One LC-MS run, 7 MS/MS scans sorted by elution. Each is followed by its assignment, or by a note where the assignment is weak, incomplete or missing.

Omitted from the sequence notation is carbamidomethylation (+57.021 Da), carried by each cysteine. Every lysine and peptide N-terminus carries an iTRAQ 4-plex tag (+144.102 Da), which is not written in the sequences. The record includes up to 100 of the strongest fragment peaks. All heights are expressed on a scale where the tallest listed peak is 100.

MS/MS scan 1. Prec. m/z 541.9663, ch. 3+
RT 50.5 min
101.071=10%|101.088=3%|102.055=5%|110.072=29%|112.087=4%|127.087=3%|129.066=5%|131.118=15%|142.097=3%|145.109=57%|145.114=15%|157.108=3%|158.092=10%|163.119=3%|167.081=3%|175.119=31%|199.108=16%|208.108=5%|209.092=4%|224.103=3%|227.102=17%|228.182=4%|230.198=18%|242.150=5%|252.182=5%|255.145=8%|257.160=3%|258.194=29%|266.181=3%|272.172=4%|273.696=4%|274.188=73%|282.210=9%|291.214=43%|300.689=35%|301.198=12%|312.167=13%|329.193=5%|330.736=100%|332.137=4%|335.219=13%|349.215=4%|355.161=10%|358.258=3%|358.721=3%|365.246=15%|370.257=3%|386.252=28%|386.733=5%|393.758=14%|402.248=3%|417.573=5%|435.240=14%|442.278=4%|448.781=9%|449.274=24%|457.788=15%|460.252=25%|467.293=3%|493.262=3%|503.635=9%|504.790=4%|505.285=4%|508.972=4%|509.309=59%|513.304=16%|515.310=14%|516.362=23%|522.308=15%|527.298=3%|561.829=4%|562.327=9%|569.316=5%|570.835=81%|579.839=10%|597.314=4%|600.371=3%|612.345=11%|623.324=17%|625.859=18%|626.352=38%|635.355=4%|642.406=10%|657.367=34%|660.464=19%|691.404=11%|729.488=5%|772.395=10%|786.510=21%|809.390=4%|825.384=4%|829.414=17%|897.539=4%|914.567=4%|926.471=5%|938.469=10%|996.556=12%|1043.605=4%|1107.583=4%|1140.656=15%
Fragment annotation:
  291.21 y1
  282.21 y2 2+
  660.46 y3
  330.74 y3 2+
  258.19 b1
  386.25 b2
  612.35 b4
  274.19 y1-NH3
  273.70 y2-NH3 2+
  729.49 y4-H3PO4
  365.25 y4-H3PO4 2+
  786.51 y5-H3PO4
  393.76 y5-H3PO4 2+
  914.57 y6-H3PO4
  457.79 y6-H3PO4 2+
  1043.61 y7-H3PO4
  522.31 y7-H3PO4 2+
  1140.66 y8-H3PO4
  570.84 y8-H3PO4 2+
  230.20 a1
  358.26 a2
  509.31 p-H3PO4 3+
  199.11 PE-CO internal
  209.09 PE-H2O internal
  227.10 PE internal
  355.16 QPE internal
  370.26 PK internal
  101.07 immonium Q
  102.06 immonium E
  145.11 cleaved tag
Possible identities:
* LQPEQGS[+79.9663]PKK | 99%

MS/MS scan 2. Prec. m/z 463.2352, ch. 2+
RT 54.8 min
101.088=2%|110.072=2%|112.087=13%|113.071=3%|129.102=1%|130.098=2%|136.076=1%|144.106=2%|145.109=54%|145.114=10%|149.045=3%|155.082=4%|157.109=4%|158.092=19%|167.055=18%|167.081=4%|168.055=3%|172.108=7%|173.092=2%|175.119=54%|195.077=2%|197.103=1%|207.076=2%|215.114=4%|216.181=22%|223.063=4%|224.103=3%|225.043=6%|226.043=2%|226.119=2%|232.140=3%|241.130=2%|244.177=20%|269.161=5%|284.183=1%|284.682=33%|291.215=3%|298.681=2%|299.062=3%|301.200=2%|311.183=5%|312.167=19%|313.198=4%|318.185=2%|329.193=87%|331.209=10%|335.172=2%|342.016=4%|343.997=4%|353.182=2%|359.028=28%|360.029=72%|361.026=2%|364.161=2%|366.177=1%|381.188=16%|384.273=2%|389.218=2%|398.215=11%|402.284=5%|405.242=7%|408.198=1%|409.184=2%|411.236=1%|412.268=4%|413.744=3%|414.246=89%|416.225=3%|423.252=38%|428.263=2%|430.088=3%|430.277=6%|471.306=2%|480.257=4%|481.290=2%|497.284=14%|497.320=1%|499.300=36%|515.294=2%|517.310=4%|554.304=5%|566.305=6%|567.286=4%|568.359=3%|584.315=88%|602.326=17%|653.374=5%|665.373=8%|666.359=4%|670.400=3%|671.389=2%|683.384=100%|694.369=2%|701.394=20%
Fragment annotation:
  175.12 y1
  232.14 y2
  329.19 y3
  244.18 b1
  331.21 b2
  430.28 b3
  157.11 y1-H2O
  158.09 y1-NH3
  215.11 y2-NH3
  311.18 y3-H2O
  312.17 y3-NH3
  398.22 y4-H3PO4
  497.28 y5-H3PO4
  584.32 y6-H3PO4
  313.20 b2-H2O
  412.27 b3-H2O
  499.30 b4-H3PO4
  653.37 b6-H3PO4
  216.18 a1
  402.28 a3
  414.25 p-H3PO4 2+
  155.08 PG internal
  112.09 immonium R-NH3
  145.11 cleaved tag
Possible identities:
* VSVS[+79.9663]PGR | 99%

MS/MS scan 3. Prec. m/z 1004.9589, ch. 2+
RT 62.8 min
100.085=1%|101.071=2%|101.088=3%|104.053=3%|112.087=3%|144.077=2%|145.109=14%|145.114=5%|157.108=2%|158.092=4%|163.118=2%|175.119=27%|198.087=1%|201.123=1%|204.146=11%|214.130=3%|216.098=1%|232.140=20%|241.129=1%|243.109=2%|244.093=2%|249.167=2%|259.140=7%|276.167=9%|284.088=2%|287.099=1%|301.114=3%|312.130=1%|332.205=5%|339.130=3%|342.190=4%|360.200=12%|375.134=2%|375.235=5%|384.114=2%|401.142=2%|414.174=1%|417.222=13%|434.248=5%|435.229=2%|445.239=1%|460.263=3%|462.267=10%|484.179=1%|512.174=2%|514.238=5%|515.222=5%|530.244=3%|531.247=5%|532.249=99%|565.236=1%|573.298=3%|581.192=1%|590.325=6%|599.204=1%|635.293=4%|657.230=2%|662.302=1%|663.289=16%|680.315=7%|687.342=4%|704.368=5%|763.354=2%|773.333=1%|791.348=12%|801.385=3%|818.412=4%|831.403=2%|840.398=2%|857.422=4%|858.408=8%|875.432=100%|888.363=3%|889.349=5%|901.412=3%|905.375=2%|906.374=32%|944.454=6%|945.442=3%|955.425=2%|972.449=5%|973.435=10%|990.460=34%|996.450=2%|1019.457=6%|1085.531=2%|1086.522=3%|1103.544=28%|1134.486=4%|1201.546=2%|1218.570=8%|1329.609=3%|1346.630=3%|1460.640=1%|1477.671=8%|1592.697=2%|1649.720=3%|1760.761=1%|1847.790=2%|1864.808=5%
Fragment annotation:
  175.12 y1
  906.37 y8
  1019.46 y9
  1592.70 y13
  417.22 b3
  990.46 b7
  1103.54 b8
  157.11 y1-H2O
  158.09 y1-NH3
  888.36 y8-H2O
  889.35 y8-NH3
  972.45 b7-H2O
  973.44 b7-NH3
  1085.53 b8-H2O
  1086.52 b8-NH3
  996.45 p-NH3 2+
  112.09 immonium R-NH3
  145.11 cleaved tag
Possible identities:
* GNTVHRT[+79.9663]LPDSS[+79.9663]PPAR | 50%
* GNTVHRT[+79.9663]LPDS[+79.9663]SPPAR | 35%
* something else | 15%
Same sequence; the site is what is uncertain.
Apparently also in the isolation window: SQGDMQDLNGNNQSVTR/2 at m/z 1004.47, with y2 276.17, b2 360.20, y3 375.24, y4 462.27, b4 532.25, y5 590.33, b5 663.29, y6 704.37, b6 791.35, y7 818.41, y8 875.43

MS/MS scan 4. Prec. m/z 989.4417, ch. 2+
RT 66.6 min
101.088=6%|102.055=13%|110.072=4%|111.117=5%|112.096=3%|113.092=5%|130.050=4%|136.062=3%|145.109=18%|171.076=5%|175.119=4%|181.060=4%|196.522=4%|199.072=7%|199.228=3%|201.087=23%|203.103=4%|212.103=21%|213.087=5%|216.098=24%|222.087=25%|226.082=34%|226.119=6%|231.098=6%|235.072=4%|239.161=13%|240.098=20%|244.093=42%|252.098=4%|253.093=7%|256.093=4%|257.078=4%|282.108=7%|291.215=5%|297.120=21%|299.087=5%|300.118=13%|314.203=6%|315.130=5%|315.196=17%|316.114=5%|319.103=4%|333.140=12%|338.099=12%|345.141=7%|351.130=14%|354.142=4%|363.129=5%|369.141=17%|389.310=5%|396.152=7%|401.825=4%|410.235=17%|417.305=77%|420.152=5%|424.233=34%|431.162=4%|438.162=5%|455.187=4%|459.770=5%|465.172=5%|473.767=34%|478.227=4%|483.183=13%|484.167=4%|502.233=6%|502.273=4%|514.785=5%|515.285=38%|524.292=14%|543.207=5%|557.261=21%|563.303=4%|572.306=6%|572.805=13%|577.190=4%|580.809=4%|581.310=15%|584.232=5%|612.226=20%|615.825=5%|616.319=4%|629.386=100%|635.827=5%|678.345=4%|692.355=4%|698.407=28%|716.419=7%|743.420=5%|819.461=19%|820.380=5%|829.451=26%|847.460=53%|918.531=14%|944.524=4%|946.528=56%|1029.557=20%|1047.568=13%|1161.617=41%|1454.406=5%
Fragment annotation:
  333.14 y3
  417.31 b1
  629.39 b3
  716.42 b4
  847.46 b5
  946.53 b6
  1047.57 b7
  524.29 b7 2+
  1161.62 b8
  581.31 b8 2+
  201.09 y2-H2O
  315.13 y3-H2O
  316.11 y3-NH3
  698.41 b4-H2O
  829.45 b5-H2O
  1029.56 b7-H2O
  515.29 b7-H2O 2+
  572.31 b8-H2O 2+
  572.81 b8-NH3 2+
  615.83 b9-H3PO4 2+
  389.31 a1
  819.46 a5
  918.53 a6
  203.10 TE-CO internal
  213.09 PD internal
  216.10 TN internal
  226.08 EN-H2O internal
  231.10 TE internal
  244.09 EN internal
  282.11 PDS-H2O internal
  300.12 PDS internal
  345.14 TEN internal
  431.16 PDSM internal
  102.06 immonium E
  145.11 cleaved tag
Possible identities:
* KPDSMVTNS[+79.9663]STENEA | 65%
* KPDSMVTNSS[+79.9663]TENEA | 25%
* KPDSMVTNSST[+79.9663]ENEA | 5%
Same sequence; the site is what is uncertain.

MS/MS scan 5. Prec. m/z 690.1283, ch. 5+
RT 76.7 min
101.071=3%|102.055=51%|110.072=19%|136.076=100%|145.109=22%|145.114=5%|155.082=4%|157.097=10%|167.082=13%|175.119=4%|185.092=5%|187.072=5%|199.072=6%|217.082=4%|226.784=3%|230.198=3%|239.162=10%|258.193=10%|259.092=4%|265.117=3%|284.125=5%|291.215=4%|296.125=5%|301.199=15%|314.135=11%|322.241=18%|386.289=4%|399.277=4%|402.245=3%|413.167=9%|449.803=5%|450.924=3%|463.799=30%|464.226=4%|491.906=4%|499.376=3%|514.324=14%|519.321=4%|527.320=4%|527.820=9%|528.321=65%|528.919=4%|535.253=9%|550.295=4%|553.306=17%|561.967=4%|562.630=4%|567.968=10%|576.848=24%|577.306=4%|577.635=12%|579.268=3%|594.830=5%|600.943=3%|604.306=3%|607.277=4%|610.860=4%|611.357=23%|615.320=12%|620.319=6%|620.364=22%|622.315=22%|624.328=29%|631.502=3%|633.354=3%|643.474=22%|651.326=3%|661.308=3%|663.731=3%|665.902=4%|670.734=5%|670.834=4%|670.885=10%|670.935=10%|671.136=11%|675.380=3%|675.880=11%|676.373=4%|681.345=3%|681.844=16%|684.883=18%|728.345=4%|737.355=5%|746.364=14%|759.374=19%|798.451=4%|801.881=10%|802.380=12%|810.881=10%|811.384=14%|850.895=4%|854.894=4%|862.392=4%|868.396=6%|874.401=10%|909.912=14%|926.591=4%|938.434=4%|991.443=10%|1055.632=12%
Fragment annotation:
  681.35 y9 2+
  258.19 b1
  643.47 b3
  322.24 b3 2+
  399.28 b5 2+
  926.59 b6
  463.80 b6 2+
  1055.63 b7
  528.32 b7 2+
  576.85 b8 2+
  620.36 b9 2+
  684.88 b10 2+
  604.31 y4-NH3
  615.32 y8-NH3 2+
  737.36 y10-NH3 2+
  801.88 y11-NH3 2+
  909.91 y13-NH3 2+
  611.36 b9-H2O 2+
  675.88 b10-H2O 2+
  676.37 b10-NH3 2+
  230.20 a1
  155.08 PG internal
  157.10 PS-CO internal
  167.08 PS-H2O internal
  185.09 PS internal
  187.07 GE internal
  199.07 SE-H2O internal
  217.08 SE internal
  259.09 EE internal
  284.13 PGE internal
  296.13 EPS-H2O internal
  314.14 EPS internal
  386.29 LK internal
  413.17 PGEE internal
  101.07 immonium Q
  102.06 immonium E
  110.07 immonium H
  136.08 immonium Y
  145.11 cleaved tag
  802.38 y11-NH3 2+ 13C
Possible identities:
* LLKPGEEPSEY[+79.9663]TDEEDTKDHSKQD | 75%
* LLKPGEEPS[+79.9663]EYTDEEDTKDHSKQD | 5%
* something else | 20%
Same sequence; the site is what is uncertain.

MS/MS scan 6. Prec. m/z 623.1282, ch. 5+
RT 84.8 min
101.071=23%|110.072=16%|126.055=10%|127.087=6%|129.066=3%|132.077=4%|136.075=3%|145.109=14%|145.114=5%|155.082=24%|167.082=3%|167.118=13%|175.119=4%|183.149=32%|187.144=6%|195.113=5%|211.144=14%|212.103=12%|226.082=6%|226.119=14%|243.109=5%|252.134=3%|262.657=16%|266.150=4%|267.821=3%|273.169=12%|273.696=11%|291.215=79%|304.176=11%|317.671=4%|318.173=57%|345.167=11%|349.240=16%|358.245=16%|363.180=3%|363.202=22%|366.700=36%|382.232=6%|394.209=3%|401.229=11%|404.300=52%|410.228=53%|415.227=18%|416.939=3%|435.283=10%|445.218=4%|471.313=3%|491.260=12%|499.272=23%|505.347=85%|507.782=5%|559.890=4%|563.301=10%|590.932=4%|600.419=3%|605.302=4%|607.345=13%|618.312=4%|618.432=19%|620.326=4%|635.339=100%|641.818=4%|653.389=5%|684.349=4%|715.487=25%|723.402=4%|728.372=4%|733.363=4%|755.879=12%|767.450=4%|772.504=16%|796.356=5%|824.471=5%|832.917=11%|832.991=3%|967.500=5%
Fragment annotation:
  291.22 y1
  404.30 y2
  505.35 y3
  618.43 y4
  715.49 y5
  358.25 y5 2+
  772.50 y6
  435.28 y7 2+
  273.17 b1
  410.23 b2
  635.34 b4
  318.17 b4 2+
  366.70 b5 2+
  415.23 b6 2+
  499.27 b8 2+
  563.30 b9 2+
  620.33 b10 2+
  684.35 b11 2+
  600.42 y4-H2O
  349.24 y5-H2O 2+
  653.39 y12-H3PO4 2+
  618.31 b4-NH3
  967.50 b16-H3PO4 2+
  382.23 a2
  607.35 a4
  127.09 PG-CO internal
  155.08 PG internal
  167.12 PP-CO internal
  183.15 PL-CO internal
  195.11 PP internal
  211.14 PL internal
  212.10 PGG internal
  226.12 PQ internal
  243.11 QN internal
  252.13 PGP internal
  266.15 PPA internal
  363.18 HPQ internal
  363.20 PPPA internal
  394.21 PPAQ internal
  491.26 PPPAQ internal
  605.30 PPPAQN internal
  101.07 immonium Q
  110.07 immonium H
  145.11 cleaved tag
Possible identities:
* QHPQPPPAQNQNQVRS[+79.9663]PGGPGPLTLK | 99%

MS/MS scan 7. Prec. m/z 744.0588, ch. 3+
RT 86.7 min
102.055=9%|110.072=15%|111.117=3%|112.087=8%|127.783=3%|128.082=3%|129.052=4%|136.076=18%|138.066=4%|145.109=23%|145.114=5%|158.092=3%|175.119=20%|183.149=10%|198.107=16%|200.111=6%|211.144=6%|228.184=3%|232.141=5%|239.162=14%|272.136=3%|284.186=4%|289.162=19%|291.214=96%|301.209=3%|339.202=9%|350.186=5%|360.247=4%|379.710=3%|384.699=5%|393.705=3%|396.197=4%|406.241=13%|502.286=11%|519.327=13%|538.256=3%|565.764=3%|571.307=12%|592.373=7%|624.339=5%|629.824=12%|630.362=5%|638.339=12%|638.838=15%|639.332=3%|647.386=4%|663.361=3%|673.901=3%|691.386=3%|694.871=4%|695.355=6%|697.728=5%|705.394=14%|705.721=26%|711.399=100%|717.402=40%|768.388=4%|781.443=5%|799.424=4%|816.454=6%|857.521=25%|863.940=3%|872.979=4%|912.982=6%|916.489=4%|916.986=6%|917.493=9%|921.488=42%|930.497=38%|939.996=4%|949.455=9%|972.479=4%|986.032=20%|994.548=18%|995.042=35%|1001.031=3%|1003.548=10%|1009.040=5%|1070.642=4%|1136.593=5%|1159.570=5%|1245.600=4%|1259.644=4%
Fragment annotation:
  291.21 y1
  406.24 y2
  519.33 y3
  647.39 y4
  857.52 y6
  1070.64 y8
  592.37 y9 2+
  673.90 y10 2+
  781.44 y12 2+
  301.21 b1
  502.29 b3
  630.36 y4-NH3
  872.98 y14-H3PO4 2+
  916.49 y15-H3PO4 2+
  571.31 b4-H3PO4
  350.19 b5-H3PO4 2+
  393.71 b6-H3PO4 2+
  949.46 b7-H3PO4
  638.34 b10-H3PO4 2+
  921.49 b15-H3PO4 2+
  360.25 a2
  711.40 p-H3PO4 3+
  183.15 PI-CO internal
  211.14 PI internal
  339.20 PIQ internal
  112.09 immonium R-NH3
  136.08 immonium Y
  145.11 cleaved tag
  638.84 b10-H3PO4 2+ 13C
  916.99 y15-H3PO4 2+ 13C
  917.49 y15-H3PO4 2+ 13C2
Possible identities:
* RSNS[+79.9663]QSYIGRPIQLDK | 95%

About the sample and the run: Biological source: Mus musculus. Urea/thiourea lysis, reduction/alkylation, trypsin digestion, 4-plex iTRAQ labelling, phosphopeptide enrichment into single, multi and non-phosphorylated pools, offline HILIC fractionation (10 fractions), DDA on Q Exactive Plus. Conditions of this sample: material: primary astrocytes; extract: singly phosphorylated peptides; fraction: 2. Protease: trypsin.